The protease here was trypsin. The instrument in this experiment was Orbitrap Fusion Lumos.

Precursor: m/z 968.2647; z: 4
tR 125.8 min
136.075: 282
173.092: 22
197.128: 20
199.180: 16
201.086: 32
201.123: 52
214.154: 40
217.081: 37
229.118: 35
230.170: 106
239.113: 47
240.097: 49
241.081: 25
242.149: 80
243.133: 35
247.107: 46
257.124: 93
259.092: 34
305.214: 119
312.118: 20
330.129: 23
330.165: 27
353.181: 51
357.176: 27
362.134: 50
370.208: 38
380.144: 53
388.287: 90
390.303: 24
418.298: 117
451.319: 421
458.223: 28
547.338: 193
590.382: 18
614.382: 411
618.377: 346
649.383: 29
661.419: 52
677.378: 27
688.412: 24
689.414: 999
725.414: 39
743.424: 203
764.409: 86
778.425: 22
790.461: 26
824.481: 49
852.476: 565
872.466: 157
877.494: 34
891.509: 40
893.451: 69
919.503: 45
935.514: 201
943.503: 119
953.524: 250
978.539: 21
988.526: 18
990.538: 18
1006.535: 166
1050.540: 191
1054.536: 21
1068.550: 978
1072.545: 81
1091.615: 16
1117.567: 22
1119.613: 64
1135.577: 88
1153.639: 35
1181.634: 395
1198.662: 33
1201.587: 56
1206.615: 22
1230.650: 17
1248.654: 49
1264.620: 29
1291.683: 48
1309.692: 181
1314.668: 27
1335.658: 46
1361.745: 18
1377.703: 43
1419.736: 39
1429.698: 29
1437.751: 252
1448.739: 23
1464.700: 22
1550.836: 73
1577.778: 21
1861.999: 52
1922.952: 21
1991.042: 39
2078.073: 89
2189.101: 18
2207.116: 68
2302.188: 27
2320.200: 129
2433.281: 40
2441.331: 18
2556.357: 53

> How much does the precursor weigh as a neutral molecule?
3869.030 Da, obtained as 4 × (m/z − 1.00728).

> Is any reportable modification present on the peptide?
Yes, the peptide bears a TMTpro tag on the N-terminus, a TMTpro tag on K16 and a TMTpro tag on K25.

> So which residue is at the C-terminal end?
Lysine (K).

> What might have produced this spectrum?
[+304.2071]-LEAAYTDLQQILESEK[+304.2071]DLEEAEEYK[+304.2071], probability 99%

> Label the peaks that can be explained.
136.075 imm(Y), 173.092 internal EA-CO, 201.086 internal EA, 201.123 internal DL-CO, 214.154 internal LQ-CO, 217.081 internal TD, 229.118 internal DL, 241.081 internal EE-H2O, 242.149 internal LQ, 243.133 internal LE, 257.124 internal QQ, 259.092 internal EE, 305.214 cleaved tag, 312.118 internal EEA-H2O, 330.129 internal EEA, 330.165 internal TDL, 357.176 internal DLQ, 362.134 internal YTD-H2O, 370.208 internal LQQ, 380.144 internal YTD, 390.303 a(1), 418.298 b(1), 451.319 y(1), 458.223 internal TDLQ, 547.338 b(2), 590.382 a(3), 614.382 y(2), 618.377 b(3), 649.383 internal SEK[+304.2071], 661.419 a(4), 677.378 internal EK[+304.2071]D, 689.414 b(4), 725.414 y(3)-H2O, 743.424 y(3), 764.409 internal SEK[+304.2071]D, 778.425 internal ESEK[+304.2071], 790.461 internal EK[+304.2071]DL, 824.481 a(5), 852.476 b(5), 872.466 y(4), 935.514 b(6)-H2O, 943.503 y(5), 953.524 b(6), 1050.540 b(7)-H2O, 1054.536 y(6)-H2O, 1068.550 b(7), 1072.545 y(6), 1153.639 a(8), 1181.634 b(8), 1201.587 y(7), 1291.683 b(9)-H2O, 1309.692 b(9), 1314.668 y(8), 1419.736 b(10)-H2O, 1429.698 y(9), 1437.751 b(10), 1550.836 b(11), 1861.999 y(10), 1991.042 y(11), 2078.073 y(12), 2189.101 y(13)-H2O, 2207.116 y(13), 2302.188 y(14)-H2O, 2320.200 y(14), 2433.281 y(15), 2441.331 b(16), 2556.357 b(17)

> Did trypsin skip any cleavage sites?
After K16; 1 in total.